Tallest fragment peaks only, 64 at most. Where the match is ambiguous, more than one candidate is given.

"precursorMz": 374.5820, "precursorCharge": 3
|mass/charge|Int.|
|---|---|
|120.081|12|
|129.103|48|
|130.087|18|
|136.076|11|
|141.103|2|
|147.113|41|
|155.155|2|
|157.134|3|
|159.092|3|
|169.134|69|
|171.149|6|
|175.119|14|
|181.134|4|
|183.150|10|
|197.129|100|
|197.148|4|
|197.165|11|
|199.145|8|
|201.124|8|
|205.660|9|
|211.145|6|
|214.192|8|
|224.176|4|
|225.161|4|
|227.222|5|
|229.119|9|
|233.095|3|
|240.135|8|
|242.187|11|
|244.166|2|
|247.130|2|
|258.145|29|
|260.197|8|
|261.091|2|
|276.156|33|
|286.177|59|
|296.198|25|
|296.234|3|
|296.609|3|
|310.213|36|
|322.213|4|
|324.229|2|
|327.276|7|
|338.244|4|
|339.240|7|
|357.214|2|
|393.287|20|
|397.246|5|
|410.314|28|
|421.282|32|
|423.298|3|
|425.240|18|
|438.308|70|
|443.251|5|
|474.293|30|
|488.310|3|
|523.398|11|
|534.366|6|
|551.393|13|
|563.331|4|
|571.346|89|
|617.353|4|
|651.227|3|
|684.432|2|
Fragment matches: [(147.113, "y1 +K"), (276.156, "y2 +E"), (474.293, "y4 +VV"), (571.346, "y5 +P"), (286.177, "y5(2+)"), (684.432, "y6 +L"), (242.187, "b2 +KL"), (339.240, "b3 +P"), (438.308, "b4 +V"), (551.393, "b5 +L"), (129.103, "y1-H2O"), (130.087, "y1-NH3"), (258.145, "y2-H2O"), (357.214, "y3-H2O"), (224.176, "b2-H2O"), (225.161, "b2-NH3"), (322.213, "b3-NH3"), (421.282, "b4-NH3"), (211.145, "b4-NH3(2+)"), (534.366, "b5-NH3"), (214.192, "a2"), (410.314, "a4"), (523.398, "a5"), (169.134, "internal PV-CO"), (171.149, "internal VV-CO"), (197.129, "internal PV"), (199.145, "internal VV"), (201.124, "internal VE-CO"), (229.119, "internal VE"), (296.198, "internal PVV"), (310.213, "internal LPV"), (423.298, "internal LPVL"), (425.240, "internal PVVE")]
Rank 1: KLPVLPVVEK
Estimated confidence: confident, 99%
Close rivals: none
Mods: none
Molecular formula: C54H96N12O13
Monoisotopic mass: 1120.7220 Da
Precursor mass error: +1.9 ppm
Share of listed intensity explained: 83%
Bond coverage: 7 of 9
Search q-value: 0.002
Order not shown by the fragments: K1-L2

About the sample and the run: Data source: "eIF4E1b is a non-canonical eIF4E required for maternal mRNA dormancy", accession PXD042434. Sample source (organism): Danio rerio. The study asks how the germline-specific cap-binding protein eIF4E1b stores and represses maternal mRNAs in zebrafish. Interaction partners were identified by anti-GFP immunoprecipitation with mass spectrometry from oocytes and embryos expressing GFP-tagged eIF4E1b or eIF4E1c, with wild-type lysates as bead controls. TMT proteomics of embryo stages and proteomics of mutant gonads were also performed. Digestion was done with trypsin. Acquired with HCD fragmentation.